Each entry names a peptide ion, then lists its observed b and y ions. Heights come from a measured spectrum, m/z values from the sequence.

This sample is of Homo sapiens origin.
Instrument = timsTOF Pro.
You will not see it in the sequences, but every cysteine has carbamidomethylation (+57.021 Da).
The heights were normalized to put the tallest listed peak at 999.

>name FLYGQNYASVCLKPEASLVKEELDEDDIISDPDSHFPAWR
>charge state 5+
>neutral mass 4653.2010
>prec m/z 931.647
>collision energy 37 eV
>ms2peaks
261.160 (Intensität 775) = b2
424.223 (Intensität 791) = b3
432.235 (Intensität 887) = y3
481.245 (Intensität 559) = b4
529.288 (Intensität 536) = y4
556.767 (Intensität 999) = y9(2+)
609.303 (Intensität 416) = b5
657.797 (Intensität 783) = y11(2+)
676.357 (Intensität 527) = y5
714.339 (Intensität 408) = y12(2+)
723.346 (Intensität 551) = b6
770.881 (Intensität 503) = y13(2+)
813.415 (Intensität 519) = y6
828.394 (Intensität 655) = y14(2+)
886.409 (Intensität 376) = b7
900.448 (Intensität 280) = y7
957.446 (Intensität 376) = b8
1007.943 (Intensität 783) = y17(2+)
1064.484 (Intensität 807) = y18(2+)
1112.527 (Intensität 384) = y9
1193.527 (Intensität 687) = y20(2+)
1314.586 (Intensität 392) = y11
$$$$

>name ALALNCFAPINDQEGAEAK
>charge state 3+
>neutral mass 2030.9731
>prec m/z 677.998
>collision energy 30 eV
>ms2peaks
475.251 (Intensität 826) = y5
481.215 (Intensität 629) = y9(2+)
483.293 (Intensität 425) = b5
586.283 (Intensität 999) = y11(2+)
604.294 (Intensität 362) = y6
621.802 (Intensität 614) = y12(2+)
643.323 (Intensität 669) = b6
732.352 (Intensität 417) = y7
847.379 (Intensität 385) = y8
861.429 (Intensität 472) = b8
888.915 (Intensität 692) = y16(2+)
924.433 (Intensität 79) = y17(2+)
961.422 (Intensität 393) = y9
1071.566 (Intensität 590) = b10
1074.506 (Intensität 401) = y10
1171.559 (Intensität 417) = y11
1242.596 (Intensität 385) = y12
$$$$

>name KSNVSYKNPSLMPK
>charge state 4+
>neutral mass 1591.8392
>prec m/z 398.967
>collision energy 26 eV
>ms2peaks
244.166 (Intensität 999) = y2
330.177 (Intensität 528) = b3
375.206 (Intensität 609) = y3
429.246 (Intensität 187) = b4
488.290 (Intensität 569) = y4
575.322 (Intensität 357) = y5
672.375 (Intensität 463) = y6
679.341 (Intensität 455) = b6
807.436 (Intensität 471) = b7
$$$$

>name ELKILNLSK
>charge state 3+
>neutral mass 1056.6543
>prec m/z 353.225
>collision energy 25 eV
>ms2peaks
234.145 (Intensität 613) = y2
243.134 (Intensität 454) = b2
347.229 (Intensität 667) = y3
356.224 (Intensität 409) = b6(2+)
371.229 (Intensität 967) = b3
461.272 (Intensität 518) = y4
484.313 (Intensität 999) = b4
597.397 (Intensität 250) = b5
711.440 (Intensität 608) = b6
$$$$

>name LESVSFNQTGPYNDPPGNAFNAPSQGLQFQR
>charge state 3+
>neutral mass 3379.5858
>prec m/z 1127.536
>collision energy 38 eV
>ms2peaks
429.234 (Intensität 402) = b4
450.246 (Intensität 413) = y3
530.780 (Intensität 469) = y9(2+)
578.305 (Intensität 608) = y4
623.320 (Intensität 999) = y11(2+)
748.410 (Intensität 117) = y6
777.378 (Intensität 352) = b7
866.432 (Intensität 502) = y16(2+)
876.469 (Intensität 458) = y7
914.958 (Intensität 452) = y17(2+)
963.501 (Intensität 273) = y8
1006.484 (Intensität 201) = b9
1060.553 (Intensität 262) = y9
1131.591 (Intensität 703) = y10
$$$$

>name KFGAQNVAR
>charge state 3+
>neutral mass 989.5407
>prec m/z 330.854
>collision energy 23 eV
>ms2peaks
246.156 (Intensität 869) = y2
276.171 (Intensität 836) = b2
333.192 (Intensität 999) = b3
345.224 (Intensität 619) = y3
404.229 (Intensität 879) = b4
459.267 (Intensität 684) = y4
532.288 (Intensität 119) = b5
587.326 (Intensität 608) = y5
646.331 (Intensität 608) = b6
$$$$

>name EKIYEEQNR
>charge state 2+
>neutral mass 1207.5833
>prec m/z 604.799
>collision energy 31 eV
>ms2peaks
258.145 (Intensität 331) = b2
371.229 (Intensität 181) = b3
534.292 (Intensität 554) = b4
546.263 (Intensität 481) = y4
663.335 (Intensität 518) = b5
675.306 (Intensität 999) = y5
838.369 (Intensität 321) = y6
951.453 (Intensität 507) = y7
$$$$

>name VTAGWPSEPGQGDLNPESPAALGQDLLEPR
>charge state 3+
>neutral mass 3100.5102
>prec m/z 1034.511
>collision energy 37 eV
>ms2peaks
201.123 (Intensität 666) = b2
272.160 (Intensität 613) = b3
272.172 (Intensität 657) = y2
401.214 (Intensität 412) = y3
515.261 (Intensität 570) = b5
612.314 (Intensität 789) = b6
640.354 (Intensität 543) = y12(2+)
742.409 (Intensität 938) = y6
796.918 (Intensität 526) = y15(2+)
828.389 (Intensität 420) = b8
853.939 (Intensität 727) = y16(2+)
870.468 (Intensität 473) = y7
925.441 (Intensität 386) = b9
927.489 (Intensität 570) = y8
982.463 (Intensität 999) = b10
1040.573 (Intensität 640) = y9
1060.535 (Intensität 526) = y20(2+)
1137.572 (Intensität 622) = y22(2+)
1167.543 (Intensität 272) = b12
1279.700 (Intensität 254) = y12
1366.733 (Intensität 403) = y13
1395.654 (Intensität 403) = b14
$$$$

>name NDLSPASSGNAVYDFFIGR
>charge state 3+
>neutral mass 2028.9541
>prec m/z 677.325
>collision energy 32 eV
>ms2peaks
343.161 (Intensität 999) = b3
430.193 (Intensität 506) = b4
598.283 (Intensität 500) = b6
639.361 (Intensität 326) = y5
754.388 (Intensität 680) = y6
800.891 (Intensität 909) = y15(2+)
829.369 (Intensität 381) = b9
917.452 (Intensität 506) = y7
1014.449 (Intensität 278) = b11
1016.520 (Intensität 527) = y8
$$$$

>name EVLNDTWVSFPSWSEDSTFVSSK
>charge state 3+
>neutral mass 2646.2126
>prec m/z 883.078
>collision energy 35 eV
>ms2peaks
234.145 (Intensität 234) = y2
321.177 (Intensität 273) = y3
420.245 (Intensität 761) = y4
456.245 (Intensität 472) = b4
500.235 (Intensität 394) = y9(2+)
543.751 (Intensität 137) = y10(2+)
567.314 (Intensität 234) = y5
571.272 (Intensität 148) = b5
636.791 (Intensität 421) = y11(2+)
668.361 (Intensität 207) = y6
672.320 (Intensität 425) = b6
728.833 (Intensität 999) = y13(2+)
755.393 (Intensität 511) = y7
802.367 (Intensität 398) = y14(2+)
845.883 (Intensität 437) = y15(2+)
858.399 (Intensität 788) = b7
870.420 (Intensität 168) = y8
895.418 (Intensität 351) = y16(2+)
957.468 (Intensität 156) = b8
999.463 (Intensität 316) = y9
1044.500 (Intensität 324) = b9
1086.495 (Intensität 304) = y10
1153.516 (Intensität 113) = y20(2+)
1191.568 (Intensität 351) = b10
1210.058 (Intensität 367) = y21(2+)
1272.574 (Intensität 219) = y11
1359.606 (Intensität 230) = y12
1456.659 (Intensität 207) = y13
$$$$